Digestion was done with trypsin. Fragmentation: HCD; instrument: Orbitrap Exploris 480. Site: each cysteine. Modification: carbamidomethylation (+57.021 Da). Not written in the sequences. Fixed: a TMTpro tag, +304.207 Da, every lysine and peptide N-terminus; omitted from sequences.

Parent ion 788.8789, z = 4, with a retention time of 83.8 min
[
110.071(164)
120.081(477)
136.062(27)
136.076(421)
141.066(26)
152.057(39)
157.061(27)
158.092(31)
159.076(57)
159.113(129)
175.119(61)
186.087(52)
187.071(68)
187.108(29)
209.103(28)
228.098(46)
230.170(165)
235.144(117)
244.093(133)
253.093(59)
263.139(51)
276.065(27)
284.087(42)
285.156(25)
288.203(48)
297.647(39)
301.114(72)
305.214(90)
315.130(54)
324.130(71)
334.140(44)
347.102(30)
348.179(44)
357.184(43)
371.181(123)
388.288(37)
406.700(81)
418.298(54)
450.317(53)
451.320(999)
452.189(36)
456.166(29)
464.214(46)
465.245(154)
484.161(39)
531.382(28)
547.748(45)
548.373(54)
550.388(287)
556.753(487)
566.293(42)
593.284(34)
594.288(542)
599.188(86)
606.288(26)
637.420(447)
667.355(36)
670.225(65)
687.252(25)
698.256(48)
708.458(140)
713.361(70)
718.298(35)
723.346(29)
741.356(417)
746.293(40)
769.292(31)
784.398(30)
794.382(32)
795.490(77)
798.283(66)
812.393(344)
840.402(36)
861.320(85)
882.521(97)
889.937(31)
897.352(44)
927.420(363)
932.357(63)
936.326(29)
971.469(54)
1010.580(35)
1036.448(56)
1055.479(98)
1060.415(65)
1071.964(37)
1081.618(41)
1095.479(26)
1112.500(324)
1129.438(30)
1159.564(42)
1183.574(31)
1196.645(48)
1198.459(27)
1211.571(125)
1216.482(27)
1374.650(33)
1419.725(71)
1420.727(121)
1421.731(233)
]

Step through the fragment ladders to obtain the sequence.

Precursor: m/z 788.8789; charge: 4+; neutral mass: 3151.486 Da.

With water plus a proton (19.018) as the starting point, the y ladder from the C-terminus reads:
y1 451.320: +432.302 = K(+304.21)
y2 550.388: +99.068 = V
y3 637.420: +87.032 = S
y4 708.458: +71.038 = A
y5 795.490: +87.032 = S
y6 882.521: +87.031 = S
y7 1010.580: +128.059 = Q
y8 1081.618: +71.038 = A
y9 1196.645: +115.027 = D
Interval from the last y ion to the full peptide (MH+): 1955.85 = residues not identified by this step

Starting from a proton (1.007), the b series reads from the N-terminus:
b1 465.245: +464.238 = C(+57.02) with the terminal +304.21
b2 594.288: +129.043 = E
b3 741.356: +147.068 = F
b4 812.393: +71.037 = A
b5 927.420: +115.027 = D
b6 1055.479: +128.059 = Q
b7 1112.500: +57.021 = G
b8 1211.571: +99.071 = V

Between the cleavages of b 1211.571 and y 1196.645, by the precursor mass: 745.29 = residues not identified by this step

These steps get as far as CEFADQGV{745.29}DAQSSASVK, leaving the gaps open.

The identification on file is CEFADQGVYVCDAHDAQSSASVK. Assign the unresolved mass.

745.29: YVC(cam)DAH, 745.285 by calculation
The peptide's calculated mass is 3151.484 Da.

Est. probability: 0.99
Annotated peaks:
- immonium H, 110.071
- immonium F, 120.081
- immonium Y, 136.076
- int SA-H2O, 141.066
- int QG-CO, 158.092
- int SA, 159.076
- int SV-CO, 159.113
- int QG, 186.087
- int AD, 187.071
- int SV, 187.108
- int AH, 209.103
- int VY-CO, 235.144
- int DQ, 244.093
- int HD, 253.093
- int VY, 263.139
- int CD, 276.065
- int QGV, 285.156
- int DQG, 301.114
- cleaved tag, 305.214
- int ADQ, 315.130
- int DAH, 324.130
- int FAD, 334.140
- int CDA, 347.102
- y1, 451.320
- int HDAQ, 452.189
- b1, 465.245
- int CDAH, 484.161
- y2, 550.388
- a2, 566.293
- b2, 594.288
- y3, 637.420
- y10++, 667.355
- y4, 708.458
- a3, 713.361
- b3-H2O, 723.346
- b3, 741.356
- a4, 784.398
- b4-H2O, 794.382
- y5, 795.490
- b4, 812.393
- y13++, 840.402
- y6, 882.521
- y14++, 889.937
- b5, 927.420
- y15++, 971.469
- y7, 1010.580
- b15++, 1036.448
- b6, 1055.479
- b16++, 1071.964
- y8, 1081.618
- b7-NH3, 1095.479
- b7, 1112.500
- a8, 1183.574
- y9, 1196.645
- b8, 1211.571